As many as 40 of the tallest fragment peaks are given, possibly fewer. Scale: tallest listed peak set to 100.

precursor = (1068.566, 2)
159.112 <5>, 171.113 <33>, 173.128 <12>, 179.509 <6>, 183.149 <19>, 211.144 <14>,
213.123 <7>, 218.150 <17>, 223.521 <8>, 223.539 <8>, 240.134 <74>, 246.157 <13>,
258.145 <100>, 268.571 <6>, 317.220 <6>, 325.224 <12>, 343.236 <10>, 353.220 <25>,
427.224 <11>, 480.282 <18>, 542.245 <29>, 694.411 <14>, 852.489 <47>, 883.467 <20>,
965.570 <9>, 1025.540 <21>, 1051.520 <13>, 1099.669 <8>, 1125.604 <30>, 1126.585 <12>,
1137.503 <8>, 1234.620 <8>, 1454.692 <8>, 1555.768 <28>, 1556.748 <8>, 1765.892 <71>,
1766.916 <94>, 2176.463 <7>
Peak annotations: y(2) at 218.150, y(3) at 317.220, y(4) at 480.282, y(6) at 694.411, y(8) at 852.489, y(9) at 965.570, y(10) at 1125.604, y(13) at 1454.692, y(14) at 1555.768, y(16) at 1765.892, y(16)(2+) at 883.467, b(2) at 171.113, b(3) at 258.145, b(3)-H2O at 240.134, b(4)-H2O at 353.220, internal-IP-CO at 183.149, internal-IP at 211.144, internal-PLTDD at 542.245
Plausible peptides:
1. GLSIPLTDDVC(+57.02)IGTTIYVAK - 0.99
Calculated monoisotopic mass: 2135.1184 Da; Measured neutral mass: 2135.117 Da; Order not shown by the fragments: G1-L2, P5-L6, D8-V10, G13-T14, T15-I16, A19-K20

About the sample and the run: Sample organism: Nitrososphaera viennensis EN76. The study examines how the soil ammonia-oxidizing archaeon Nitrososphaera viennensis responds to copper limitation induced by the chelator TETA. Transcriptomics compared copper-limited and copper-replete cultures. Proteomics covered only two copper-limited cultures harvested on day 13, with no control proteomes. Conditions of this sample: strain: EN76; material: cells; treatment: copper limitation (TETA chelator); time: 13 days; extract: TRIzol protein extract. The proteins were cleaved with trypsin. For these measurements the instrument was Q Exactive Plus. Fragment peaks have been charge-reduced to 1+ wherever their charge could be determined.